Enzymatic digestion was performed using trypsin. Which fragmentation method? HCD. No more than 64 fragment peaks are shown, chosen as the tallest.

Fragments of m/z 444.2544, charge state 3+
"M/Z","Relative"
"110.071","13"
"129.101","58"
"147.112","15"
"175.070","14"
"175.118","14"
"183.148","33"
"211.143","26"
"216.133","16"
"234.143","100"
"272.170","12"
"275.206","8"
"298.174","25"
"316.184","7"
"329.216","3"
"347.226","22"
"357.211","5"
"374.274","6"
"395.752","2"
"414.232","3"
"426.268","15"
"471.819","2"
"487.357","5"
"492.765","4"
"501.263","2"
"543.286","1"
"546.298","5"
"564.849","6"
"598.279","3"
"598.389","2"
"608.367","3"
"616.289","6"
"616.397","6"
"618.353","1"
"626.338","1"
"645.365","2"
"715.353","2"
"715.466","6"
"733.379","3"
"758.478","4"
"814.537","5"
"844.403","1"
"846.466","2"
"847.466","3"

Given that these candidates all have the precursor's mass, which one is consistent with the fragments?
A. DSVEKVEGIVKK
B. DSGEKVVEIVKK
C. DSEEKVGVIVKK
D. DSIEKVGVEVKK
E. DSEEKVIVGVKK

B
Per candidate, the matched b and y ions number 7 for A, 13 for B, 7 for C, 6 for D and 5 for E.

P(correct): 0.99
Explained peaks: 147.112 y1+; 275.206 y2+; 374.274 y3+; 487.357 y4+; 616.397 y5+; 715.466 y6+; 814.537 y7+; 471.819 y8++; 564.849 y10++; 608.367 y11++; 616.289 b6+; 715.353 b7+; 844.403 b8+; 129.101 y1-H2O+; 598.389 y5-H2O+; 598.279 b6-H2O+; 175.070 a2+